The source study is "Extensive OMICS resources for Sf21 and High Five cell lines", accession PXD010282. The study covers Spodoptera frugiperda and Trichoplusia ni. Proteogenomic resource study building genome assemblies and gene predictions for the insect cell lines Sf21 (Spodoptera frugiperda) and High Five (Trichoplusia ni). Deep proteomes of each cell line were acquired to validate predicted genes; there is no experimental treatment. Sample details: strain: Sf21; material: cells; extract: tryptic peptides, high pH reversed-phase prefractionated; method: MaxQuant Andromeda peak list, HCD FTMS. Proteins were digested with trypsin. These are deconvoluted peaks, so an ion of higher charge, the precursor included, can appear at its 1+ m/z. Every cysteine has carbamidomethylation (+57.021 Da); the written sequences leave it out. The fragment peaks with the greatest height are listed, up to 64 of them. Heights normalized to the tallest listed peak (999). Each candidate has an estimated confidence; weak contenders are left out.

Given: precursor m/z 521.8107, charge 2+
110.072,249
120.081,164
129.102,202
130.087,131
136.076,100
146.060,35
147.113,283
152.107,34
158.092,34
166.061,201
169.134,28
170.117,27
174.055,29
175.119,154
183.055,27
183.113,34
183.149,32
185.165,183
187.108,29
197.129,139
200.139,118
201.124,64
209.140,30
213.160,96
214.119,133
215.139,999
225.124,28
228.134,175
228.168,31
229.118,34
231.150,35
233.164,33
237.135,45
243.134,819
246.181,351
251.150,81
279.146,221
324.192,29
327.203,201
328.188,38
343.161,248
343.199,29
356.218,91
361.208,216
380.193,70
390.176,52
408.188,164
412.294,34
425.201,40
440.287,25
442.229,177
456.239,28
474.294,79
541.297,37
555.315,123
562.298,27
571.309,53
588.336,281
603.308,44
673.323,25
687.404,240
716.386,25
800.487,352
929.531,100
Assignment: LELVNIDVK - 99%
Theoretical neutral mass: 1041.6070 Da
Precursor mass error: -0.2 ppm
Measured neutral mass: 1041.607 Da
Peak annotations: [(129.102, "y(1)-18"), (130.087, "y(1)-17"), (147.113, "y(1)"), (185.165, "internal LV-28"), (200.139, "internal NI-28"), (201.124, "internal ID-28"), (213.160, "internal LV"), (214.119, "internal VN"), (215.139, "a(2)"), (225.124, "b(2)-18"), (228.134, "internal NI"), (229.118, "internal ID"), (243.134, "b(2)"), (246.181, "y(2)"), (327.203, "internal LVN"), (328.188, "internal IDV"), (343.161, "internal NID"), (343.199, "y(3)-18"), (356.218, "b(3)"), (361.208, "y(3)"), (440.287, "internal LVNI"), (442.229, "internal VNID"), (474.294, "y(4)"), (571.309, "y(5)-17"), (588.336, "y(5)"), (687.404, "y(6)"), (800.487, "y(7)"), (929.531, "y(8)")]